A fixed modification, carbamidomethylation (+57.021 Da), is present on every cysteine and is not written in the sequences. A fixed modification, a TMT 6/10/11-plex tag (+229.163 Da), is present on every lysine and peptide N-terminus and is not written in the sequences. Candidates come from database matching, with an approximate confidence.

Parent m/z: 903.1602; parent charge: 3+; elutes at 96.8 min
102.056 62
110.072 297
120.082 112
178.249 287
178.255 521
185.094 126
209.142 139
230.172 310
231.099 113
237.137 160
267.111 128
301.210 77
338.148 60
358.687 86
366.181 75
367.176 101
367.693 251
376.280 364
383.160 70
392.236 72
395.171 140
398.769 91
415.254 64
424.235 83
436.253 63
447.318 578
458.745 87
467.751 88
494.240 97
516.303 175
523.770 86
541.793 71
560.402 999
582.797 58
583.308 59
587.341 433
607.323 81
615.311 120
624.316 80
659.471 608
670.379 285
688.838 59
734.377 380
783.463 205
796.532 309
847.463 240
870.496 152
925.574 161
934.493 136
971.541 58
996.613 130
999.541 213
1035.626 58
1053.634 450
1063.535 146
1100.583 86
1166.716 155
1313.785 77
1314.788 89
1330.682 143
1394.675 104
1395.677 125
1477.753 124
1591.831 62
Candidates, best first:
- AGGTAM(+15.99)LSETTEFIGAEHVLAK | 99%
Mods: oxidation on M6; Elemental formula: C113[13C]8H197N27[15N]2O38S; Theoretical neutral mass: 2706.4304 Da; Precursor mass error: +10.5 ppm; Share of listed intensity explained: 77%; Backbone bonds with an ion: 18 of 21; Protein: Altronate dehydratase (Dhaf_3275, B8G2E3); Residues: 176-197; Taxon: Desulfitobacterium hafniense; Order not fixed by the main ion series: T10-E12
Assigned peaks: imm(E) 102.056, imm(H) 110.072, imm(F) 120.082, int HV-CO 209.142, cleaved tag 230.172, int ET 231.099, int HV 237.137, int EH 267.111, b1 301.210, int AEH 338.148, int EHV 366.181, y1 376.280, int GAEH 395.171, y5²⁺ 398.769, b3 415.254, y2 447.318, b4 516.303, y3 560.402, b5 587.341, y4 659.471, b6-CH4SO 670.379, b6 734.377, b7-CH4SO 783.463, y5 796.532, b7 847.463, b8-CH4SO 870.496, y6 925.574, b8 934.493, y7 996.613, b9-CH4SO 999.541, y8-H2O 1035.626, y8 1053.634, b9 1063.535, b10-CH4SO 1100.583, y9 1166.716, y10 1313.785, y10 13C 1314.788, b12-CH4SO 1330.682, b12 1394.675, b12 13C 1395.677, b13-CH4SO 1477.753

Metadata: Species: Desulfitobacterium hafniense DCB-2. Conditions of this sample: strain: DCB-2; material: cells; extract: OFF-Gel peptide fraction; fraction: 03. Protease: trypsin. Fragmentation: HCD; instrument: Orbitrap Fusion Lumos.